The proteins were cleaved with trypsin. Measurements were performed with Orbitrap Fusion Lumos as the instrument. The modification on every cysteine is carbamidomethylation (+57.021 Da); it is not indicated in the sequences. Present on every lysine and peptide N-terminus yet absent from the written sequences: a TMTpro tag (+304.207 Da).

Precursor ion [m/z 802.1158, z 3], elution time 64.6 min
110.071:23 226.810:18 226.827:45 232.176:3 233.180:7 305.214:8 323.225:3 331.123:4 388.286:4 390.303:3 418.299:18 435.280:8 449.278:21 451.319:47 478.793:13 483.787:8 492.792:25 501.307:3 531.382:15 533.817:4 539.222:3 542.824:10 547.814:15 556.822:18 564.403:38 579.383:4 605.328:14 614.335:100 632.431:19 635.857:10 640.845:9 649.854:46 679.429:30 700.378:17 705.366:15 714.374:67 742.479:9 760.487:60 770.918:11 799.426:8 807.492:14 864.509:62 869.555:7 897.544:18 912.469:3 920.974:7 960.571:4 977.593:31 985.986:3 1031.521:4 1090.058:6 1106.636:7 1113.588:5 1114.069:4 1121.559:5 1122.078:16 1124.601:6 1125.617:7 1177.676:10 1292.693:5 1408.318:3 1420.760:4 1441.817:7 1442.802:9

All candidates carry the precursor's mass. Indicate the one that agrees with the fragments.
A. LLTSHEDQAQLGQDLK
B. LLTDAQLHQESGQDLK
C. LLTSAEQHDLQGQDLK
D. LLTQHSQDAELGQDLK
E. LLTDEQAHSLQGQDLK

LLTQHSQDAELGQDLK (D). Counting the matched b and y ions gives 13 for A, 11 for B, 11 for C, 24 for D and 11 for E.

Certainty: confident, 99%
Marked peaks:
- b(8)++, 614.335
- b(10)++, 714.374
- y(5), 864.509
- b(4), 760.487
- y(1), 451.319
- b(9)++, 649.854
- y(2), 564.403
- y(6), 977.593
- y(3), 679.429
- b(6)++, 492.792
- imm H, 110.071
- b(5)++, 449.278
- b(3), 632.431
- b(5), 897.544
- b(7)++, 556.822
- b(1), 418.299
- b(7)-H2O++, 547.814
- b(10)-H2O++, 705.366
- b(2), 531.382
- b(8)-H2O++, 605.328
- y(4), 807.492
- b(11)++, 770.918
- y(8), 1177.676
- b(9)-H2O++, 640.845
- b(4)-H2O, 742.479
- b(12)++, 799.426
- tag ion, 305.214
- b(6)-H2O++, 483.787
- b(14)++, 920.974
- y(7), 1106.636
- a(5), 869.555
- y(9), 1292.693
- y(10), 1420.760
- y(6)-NH3, 960.571
- SQD internal, 331.123
- a(1), 390.303